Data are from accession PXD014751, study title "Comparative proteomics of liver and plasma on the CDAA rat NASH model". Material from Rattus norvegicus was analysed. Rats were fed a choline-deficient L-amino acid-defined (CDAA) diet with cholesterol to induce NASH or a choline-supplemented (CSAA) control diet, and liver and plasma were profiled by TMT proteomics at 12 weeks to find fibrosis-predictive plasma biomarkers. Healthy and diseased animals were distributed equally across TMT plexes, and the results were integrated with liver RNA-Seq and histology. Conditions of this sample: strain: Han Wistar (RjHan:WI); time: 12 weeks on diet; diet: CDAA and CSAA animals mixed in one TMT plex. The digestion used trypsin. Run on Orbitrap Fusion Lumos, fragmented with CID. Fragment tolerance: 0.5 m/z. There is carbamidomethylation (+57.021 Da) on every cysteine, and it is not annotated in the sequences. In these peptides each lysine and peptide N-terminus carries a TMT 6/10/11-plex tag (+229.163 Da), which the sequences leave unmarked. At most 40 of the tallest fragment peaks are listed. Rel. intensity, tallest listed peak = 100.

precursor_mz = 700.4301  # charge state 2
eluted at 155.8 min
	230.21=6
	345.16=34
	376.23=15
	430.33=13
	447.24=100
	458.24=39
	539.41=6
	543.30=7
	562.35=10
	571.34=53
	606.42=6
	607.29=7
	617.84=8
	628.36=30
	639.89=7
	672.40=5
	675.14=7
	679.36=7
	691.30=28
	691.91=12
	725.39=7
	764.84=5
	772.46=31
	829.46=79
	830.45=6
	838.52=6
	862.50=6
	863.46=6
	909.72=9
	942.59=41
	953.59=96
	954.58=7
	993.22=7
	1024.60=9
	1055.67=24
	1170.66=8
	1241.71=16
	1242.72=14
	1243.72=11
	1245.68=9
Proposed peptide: DIIGPLDAK (confidence 0.99)
PTMs: only the fixed ones
Elemental formula: C58[13C]8H112N12[15N]2O18
Matched intensity: 80%
Backbone bonds with an ion: 8 of 8
From protein: SEC14-like protein 2 (Sec14l2, Q99MS0)
Species: Rattus norvegicus
Order taken from the database: none
Matched peaks:
  345.16 b1
  376.23 y1
  430.33 a2 or y2-NH3
  447.24 y2
  458.24 b2
  543.30 a3
  562.35 y3
  571.34 b3
  628.36 b4
  691.30 p-H2O++
  725.39 b5
  772.46 y5
  829.46 y6
  830.45 y6 isotope
  838.52 b6
  942.59 y7
  953.59 b7
  954.58 b7 isotope
  1024.60 b8
  1055.67 y8